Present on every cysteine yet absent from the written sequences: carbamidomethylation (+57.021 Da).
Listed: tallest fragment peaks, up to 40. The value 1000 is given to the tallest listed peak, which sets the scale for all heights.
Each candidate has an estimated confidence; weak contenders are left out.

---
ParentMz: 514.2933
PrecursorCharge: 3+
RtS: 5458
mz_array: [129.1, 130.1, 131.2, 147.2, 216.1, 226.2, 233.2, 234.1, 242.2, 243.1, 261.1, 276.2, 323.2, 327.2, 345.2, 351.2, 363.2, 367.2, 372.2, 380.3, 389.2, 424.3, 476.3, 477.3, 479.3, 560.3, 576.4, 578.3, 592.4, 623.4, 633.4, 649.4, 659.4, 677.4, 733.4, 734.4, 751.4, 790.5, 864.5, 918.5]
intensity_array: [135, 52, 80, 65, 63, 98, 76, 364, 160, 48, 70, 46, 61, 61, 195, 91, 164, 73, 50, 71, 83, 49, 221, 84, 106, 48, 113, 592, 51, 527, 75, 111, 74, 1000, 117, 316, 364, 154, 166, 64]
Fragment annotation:
- 129.1: y1-18
- 147.2: y1
- 216.1: y2-18
- 226.2: b2
- 234.1: y2
- 261.1: b5^2
- 327.2: b3
- 345.2: y3-18
- 363.2: y3
- 424.3: b4
- 476.3: y4
- 477.3: y4+i
- 560.3: b6-18
- 578.3: b6
- 623.4: y5
- 649.4: y12-18^2 or a7
- 659.4: b7-18
- 677.4: b7
- 733.4: y6-18
- 734.4: y6-17
- 751.4: y6
- 790.5: b8
- 864.5: y7
- 918.5: b9
Call: KPTPPGVLQFLESK - very strong
Chemical formula: C72H117N17O20
Cleavages seen: 12 of 13
From protein: Uncharacterized protein (AB1Y20_017495, A0AB34JNG4)
Protein positions: 49-62
Species: Prymnesium parvum
Neutral mass: 1539.858 Da

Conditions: The origin of the sample is Prymnesium parvum. Sample details: strain: 12B1; material: lyophilized cell pellet; extract: tryptic peptides (urea/SDS lysate). The proteins underwent trypsin digestion. The instrument was Orbitrap Fusion, and the fragmentation method was HCD. Fragment tolerance: 0.5 m/z.